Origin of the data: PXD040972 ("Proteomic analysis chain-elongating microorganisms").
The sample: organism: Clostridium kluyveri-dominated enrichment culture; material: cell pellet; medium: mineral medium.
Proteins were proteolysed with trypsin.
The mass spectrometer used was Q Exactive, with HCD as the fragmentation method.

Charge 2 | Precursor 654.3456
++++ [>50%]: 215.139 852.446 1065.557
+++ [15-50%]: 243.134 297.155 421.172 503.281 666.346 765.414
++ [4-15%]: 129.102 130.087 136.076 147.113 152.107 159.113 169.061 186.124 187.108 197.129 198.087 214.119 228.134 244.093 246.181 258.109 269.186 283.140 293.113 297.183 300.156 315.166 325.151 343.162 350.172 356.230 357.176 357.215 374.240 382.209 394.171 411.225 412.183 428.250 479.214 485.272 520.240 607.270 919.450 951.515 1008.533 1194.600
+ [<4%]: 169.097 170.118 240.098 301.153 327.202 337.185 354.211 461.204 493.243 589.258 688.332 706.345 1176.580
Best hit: LEGGVSVYEQVK
Estimated probability: 0.99
Molecular formula: C58H94N14O20; Theoretical neutral mass: 1306.6769 Da; Explained intensity: 80%; Cleavages seen: 11 of 11; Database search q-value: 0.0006; Neutral mass: 1306.677 Da; Residues whose order the peaks leave open: none
Matched peaks: 129.102 y_1-H2O, 130.087 y_1-NH3, 136.076 imm Y, 147.113 y_1, 159.113 int VS-CO, 169.097 int VS-H2O, 187.108 int VS, 214.119 int GGV, 215.139 a_2, 228.134 int QV, 240.098 int EQ-H2O, 243.134 b_2, 244.093 int EGG, 246.181 y_2, 258.109 int EQ, 293.113 int YE, 300.156 b_3, 301.153 int GGVS, 343.162 int EGGV, 350.172 int SVY, 356.230 y_3-H2O, 357.176 b_4, 357.215 y_3-NH3, 374.240 y_3, 421.172 int YEQ, 479.214 int SVYE, 485.272 y_4-H2O, 503.281 y_4, 520.240 int VYEQ, 666.346 y_5, 765.414 y_6, 852.446 y_7, 951.515 y_8, 1008.533 y_9, 1065.557 y_10, 1176.580 y_11-H2O, 1194.600 y_11